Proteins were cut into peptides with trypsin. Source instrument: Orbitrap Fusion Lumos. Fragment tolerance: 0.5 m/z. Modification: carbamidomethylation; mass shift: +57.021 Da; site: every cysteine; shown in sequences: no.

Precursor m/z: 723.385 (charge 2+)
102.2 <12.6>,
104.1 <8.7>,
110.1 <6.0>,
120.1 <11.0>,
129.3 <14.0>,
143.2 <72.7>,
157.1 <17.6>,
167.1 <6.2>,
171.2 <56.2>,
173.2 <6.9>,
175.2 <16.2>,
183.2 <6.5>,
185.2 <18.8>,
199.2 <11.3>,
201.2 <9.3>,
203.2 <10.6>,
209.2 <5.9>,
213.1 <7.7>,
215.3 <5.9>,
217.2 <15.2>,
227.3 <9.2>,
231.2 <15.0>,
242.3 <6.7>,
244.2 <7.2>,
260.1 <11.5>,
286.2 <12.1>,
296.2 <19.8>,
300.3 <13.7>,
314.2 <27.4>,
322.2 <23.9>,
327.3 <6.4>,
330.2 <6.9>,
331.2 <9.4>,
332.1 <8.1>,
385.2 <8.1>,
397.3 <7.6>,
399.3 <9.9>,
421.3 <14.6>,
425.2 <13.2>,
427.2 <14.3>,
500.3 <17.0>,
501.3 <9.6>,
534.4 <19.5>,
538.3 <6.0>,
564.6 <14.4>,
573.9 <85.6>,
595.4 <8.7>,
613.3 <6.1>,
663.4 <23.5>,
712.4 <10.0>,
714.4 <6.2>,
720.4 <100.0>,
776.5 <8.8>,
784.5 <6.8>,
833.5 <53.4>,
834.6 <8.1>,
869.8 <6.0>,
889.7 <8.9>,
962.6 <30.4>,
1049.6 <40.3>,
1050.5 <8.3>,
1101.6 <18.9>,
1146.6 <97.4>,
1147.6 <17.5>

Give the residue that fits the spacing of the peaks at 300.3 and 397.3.
Gap of 97.0 observed, consistent with residue mass 97.1 for proline (P).

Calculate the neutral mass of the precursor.
A neutral mass of 1444.755 Da follows from (m/z − 1.00728) × 2.

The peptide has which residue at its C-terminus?
Arginine, written R.

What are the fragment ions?
175.2  y1 +R
322.2  y2 +F
421.3  y3 +V
534.4  y4 +L
663.4  y5 +E
720.4  y6 +G
833.5  y7 +L
962.6  y8 +E
1049.6  y9 +S
1146.6  y10 +P
573.9  y10^2
171.2  b2 +GL
300.3  b3 +E
397.3  b4 +P
613.3  b6 +SE
157.1  y1-H2O
595.4  b6-H2O
143.2  a2
714.4  precursor-H2O^2
120.1  imm(F)
834.6  y7 isotope
1050.5  y9 isotope
1147.6  y10 isotope

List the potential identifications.
1. GLEPSELGELVFR (99%)

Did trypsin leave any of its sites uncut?
None were missed.